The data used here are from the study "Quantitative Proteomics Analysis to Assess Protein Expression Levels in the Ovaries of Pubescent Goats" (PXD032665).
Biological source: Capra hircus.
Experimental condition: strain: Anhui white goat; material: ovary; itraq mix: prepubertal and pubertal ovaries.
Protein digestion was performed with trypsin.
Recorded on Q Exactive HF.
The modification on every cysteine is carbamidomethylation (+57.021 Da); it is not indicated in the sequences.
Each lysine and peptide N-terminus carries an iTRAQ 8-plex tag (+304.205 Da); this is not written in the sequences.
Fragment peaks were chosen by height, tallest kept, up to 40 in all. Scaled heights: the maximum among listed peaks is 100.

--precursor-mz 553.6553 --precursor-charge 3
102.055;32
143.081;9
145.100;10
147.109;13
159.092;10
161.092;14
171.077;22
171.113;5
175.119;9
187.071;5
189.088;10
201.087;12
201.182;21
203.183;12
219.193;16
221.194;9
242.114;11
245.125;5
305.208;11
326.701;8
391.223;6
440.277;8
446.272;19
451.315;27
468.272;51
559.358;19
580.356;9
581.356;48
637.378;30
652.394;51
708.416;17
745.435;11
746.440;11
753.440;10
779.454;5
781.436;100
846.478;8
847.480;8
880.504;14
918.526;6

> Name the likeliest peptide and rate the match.
YLAEVAAGEK
Match probability: 0.99
Competing matches: -

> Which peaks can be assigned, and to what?
781.436 b4
468.272 b1
652.394 b3
581.356 b2
102.055 imm E
637.378 y3
451.315 y1
708.416 y4
880.504 b5
201.087 internal AE
753.440 a4
580.356 y2
143.081 internal AA
440.277 a1
779.454 y5
187.071 internal GE
171.113 internal VA

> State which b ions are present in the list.
b1, b2, b3, b4 and b5.

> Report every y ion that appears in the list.
y1, y2, y3, y4 and y5.